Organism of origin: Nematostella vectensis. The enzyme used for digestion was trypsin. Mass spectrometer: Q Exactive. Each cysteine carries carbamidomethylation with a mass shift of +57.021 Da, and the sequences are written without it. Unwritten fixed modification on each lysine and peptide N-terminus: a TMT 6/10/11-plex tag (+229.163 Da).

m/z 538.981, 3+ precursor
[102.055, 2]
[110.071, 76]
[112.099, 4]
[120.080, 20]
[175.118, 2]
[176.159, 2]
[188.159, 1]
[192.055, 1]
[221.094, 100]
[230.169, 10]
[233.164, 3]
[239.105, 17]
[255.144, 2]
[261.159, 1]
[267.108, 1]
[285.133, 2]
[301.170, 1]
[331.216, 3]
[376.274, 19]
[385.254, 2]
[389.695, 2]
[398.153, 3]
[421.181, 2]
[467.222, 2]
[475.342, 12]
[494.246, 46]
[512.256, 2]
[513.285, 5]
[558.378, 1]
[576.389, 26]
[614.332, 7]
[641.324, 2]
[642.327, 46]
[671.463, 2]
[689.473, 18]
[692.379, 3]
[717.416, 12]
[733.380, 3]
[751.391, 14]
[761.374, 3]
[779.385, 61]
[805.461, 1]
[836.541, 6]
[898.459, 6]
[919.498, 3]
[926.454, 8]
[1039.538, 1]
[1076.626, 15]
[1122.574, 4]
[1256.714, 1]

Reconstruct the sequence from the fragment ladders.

Neutral mass 1613.921 Da (precursor m/z 538.981, 3+).

The y ions, taken from the C-terminus, build up from water plus a proton (19.018):
y1 376.274: +357.256 = K(+229.16)
y2 475.342: +99.068 = V
y3 576.389: +101.047 = T
y4 689.473: +113.084 = L/I
y5 836.541: +147.068 = F
y? 1256.714: +420.173 = residues not identified by this step
What is left from the last y ion to MH+: 358.21 = E with the terminal +229.16

Beginning at a proton (1.007), read the b ions from the N-terminus:
b? 513.285: +512.278 = a gap that could be P + W, after taking off the terminal +229.16
b? 642.327: +129.042 = E
b? 779.385: +137.058 = H
b? 926.454: +147.069 = F
b? 1039.538: +113.084 = L/I
End of the b ladder to MH+ - H2O: 557.38 = residues not identified by this step

b 513.285 plus y 1256.714 differs from the neutral mass plus two protons by 154.06 = a gap that could be G + P

These steps get as far as E<gap 154.06>EHFLTVK, leaving the gaps open. Read L as L or I.

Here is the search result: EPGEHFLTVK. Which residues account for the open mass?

Gap 154.06 -> PG (154.074)
Whole peptide: calculated 1613.918 Da, measured 1613.921.

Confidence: near certain
Annotated peaks:
| m/z | ion |
|---|---|
| 102.055 | E immonium |
| 110.071 | H immonium |
| 120.080 | F immonium |
| 230.169 | tag ion |
| 233.164 | int FL-CO |
| 261.159 | int FL |
| 267.108 | int EH |
| 285.133 | int HF |
| 331.216 | a1 |
| 376.274 | y1 |
| 421.181 | int PGEH |
| 475.342 | y2 |
| 513.285 | b3 |
| 558.378 | y3-H2O |
| 576.389 | y3 |
| 614.332 | a4 |
| 642.327 | b4 |
| 671.463 | y4-H2O |
| 689.473 | y4 |
| 751.391 | a5 |
| 761.374 | b5-H2O |
| 779.385 | b5 |
| 836.541 | y5 |
| 898.459 | a6 |
| 926.454 | b6 |
| 1039.538 | b7 |
| 1122.574 | b8-H2O |
| 1256.714 | y9 |